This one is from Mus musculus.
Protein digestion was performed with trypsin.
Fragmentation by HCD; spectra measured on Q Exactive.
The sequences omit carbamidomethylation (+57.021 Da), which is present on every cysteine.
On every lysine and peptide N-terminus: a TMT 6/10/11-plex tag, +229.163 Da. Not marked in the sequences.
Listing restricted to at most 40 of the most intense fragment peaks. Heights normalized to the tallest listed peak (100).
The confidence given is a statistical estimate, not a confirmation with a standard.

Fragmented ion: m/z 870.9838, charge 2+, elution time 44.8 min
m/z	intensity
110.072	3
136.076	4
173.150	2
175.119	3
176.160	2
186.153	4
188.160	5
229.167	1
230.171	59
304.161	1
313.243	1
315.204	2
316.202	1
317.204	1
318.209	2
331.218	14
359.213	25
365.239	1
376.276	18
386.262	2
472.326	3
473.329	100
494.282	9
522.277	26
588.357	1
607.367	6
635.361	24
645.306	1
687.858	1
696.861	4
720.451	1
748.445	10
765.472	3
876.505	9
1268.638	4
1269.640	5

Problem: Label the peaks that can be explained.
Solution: y1+ +K = 376.28; y2+ +P = 473.33; y3+ +D = 588.36; b1+ +E = 359.21; b2+ +Y = 522.28; b3+ +L = 635.36; b4+ +L = 748.45; b5+ +Q = 876.51; b8+ +YND = 1268.64; a1+ = 331.22; a2+ = 494.28; a3+ = 607.37; a4+ = 720.45; imm. Y = 136.08; cleaved tag = 230.17; b8+ M+1 = 1269.64

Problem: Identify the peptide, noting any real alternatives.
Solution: EYLLQYNDPK
Confidence in the match: high
Alternatives: -

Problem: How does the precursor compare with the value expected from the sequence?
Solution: The m/z calculates to 870.9823, so the error is +1.8 ppm.

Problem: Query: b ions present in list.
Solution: b1, b2, b3, b4, b5 and b8.

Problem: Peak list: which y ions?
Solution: y1, y2 and y3.